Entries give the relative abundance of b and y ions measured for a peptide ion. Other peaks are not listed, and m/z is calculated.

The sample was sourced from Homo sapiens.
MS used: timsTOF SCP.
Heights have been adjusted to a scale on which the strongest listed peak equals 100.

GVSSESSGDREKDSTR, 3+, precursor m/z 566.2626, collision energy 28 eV
[244.129, 57] (b3)
[363.199, 70] (y3)
[446.236, 38] (y7++)
[478.226, 26] (y4)
[532.260, 40] (y9++)
[575.776, 59] (y10++)
[619.292, 45] (y11++)
[683.813, 21] (y12++)
[727.329, 42] (y13++)
[735.363, 40] (y6)
[761.834, 36] (b15++)
[770.845, 100] (y14++)

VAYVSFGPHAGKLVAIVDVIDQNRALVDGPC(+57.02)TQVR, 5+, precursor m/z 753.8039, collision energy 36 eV
[332.166, 50] (y5++)
[334.176, 60] (b3)
[380.692, 63] (y6++)
[402.246, 37] (y3)
[409.203, 38] (y7++)
[503.294, 51] (y4)
[520.277, 70] (b5)
[608.311, 49] (y11++)
[663.324, 42] (y5)
[664.362, 32] (b13++)
[686.362, 9] (y12++)
[713.896, 66] (b14++)
[724.366, 46] (b7)
[743.383, 70] (y13++)
[749.414, 48] (b15++)
[760.377, 44] (y6)
[805.956, 23] (b16++)
[807.412, 81] (y14++)
[817.398, 100] (y7)
[864.926, 41] (y15++)
[913.004, 77] (b18++)
[921.468, 81] (y16++)
[932.425, 40] (y8)
[958.478, 8] (b9)
[971.002, 11] (y17++)
[1028.516, 74] (y18++)
[1029.515, 70] (b10)
[1031.494, 51] (y9)
[1078.050, 25] (y19++)
[1086.537, 8] (b11)
[1327.716, 57] (b13)

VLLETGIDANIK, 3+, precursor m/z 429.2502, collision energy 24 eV
[213.160, 14] (b2)
[416.232, 28] (y8++)
[480.753, 21] (y9++)
[537.295, 100] (y10++)
[556.334, 16] (b5)
[593.838, 28] (y11++)
[841.467, 9] (b8)

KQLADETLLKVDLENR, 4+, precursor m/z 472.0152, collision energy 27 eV
[418.204, 55] (y3)
[437.243, 54] (y7++)
[531.289, 57] (y4)
[556.309, 100] (b5)
[646.315, 59] (y5)
[745.384, 55] (y6)
[758.404, 28] (y13++)

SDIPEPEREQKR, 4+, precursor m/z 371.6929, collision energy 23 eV
[216.140, 81] (y3++)
[303.214, 45] (y2)
[423.233, 91] (y6++)
[471.759, 77] (y7++)
[536.281, 100] (y8++)
[584.807, 20] (y9++)

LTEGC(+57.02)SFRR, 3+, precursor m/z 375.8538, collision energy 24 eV
[283.164, 56] (y4++)
[331.220, 17] (y2)
[363.179, 31] (y5++)
[391.690, 44] (y6++)
[401.203, 81] (b4)
[456.211, 100] (y7++)
[476.221, 37] (b8++)
[478.288, 22] (y3)
[506.735, 80] (y8++)
[565.320, 25] (y4)
[725.351, 25] (y5)
[782.373, 35] (y6)
[795.334, 29] (b7)
[911.415, 13] (y7)

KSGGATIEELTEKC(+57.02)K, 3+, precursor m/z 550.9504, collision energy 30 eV
[307.143, 42] (y2)
[330.177, 43] (b4)
[333.168, 46] (y5++)
[372.698, 44] (b8++)
[401.214, 63] (b5)
[435.238, 66] (y3)
[454.231, 54] (y7++)
[502.262, 100] (b6)
[518.753, 12] (y8++)
[544.285, 28] (b11++)
[564.281, 32] (y4)
[575.295, 36] (y9++)
[615.346, 35] (b7)
[625.818, 57] (y10++)
[661.337, 67] (y11++)
[665.329, 31] (y5)
[689.848, 37] (y12++)
[718.359, 36] (y13++)
[744.389, 63] (b8)
[752.869, 39] (b14++)
[761.875, 49] (y14++)
[778.413, 16] (y6)
[873.431, 26] (b9)
[907.455, 31] (y7)
[1036.498, 12] (y8)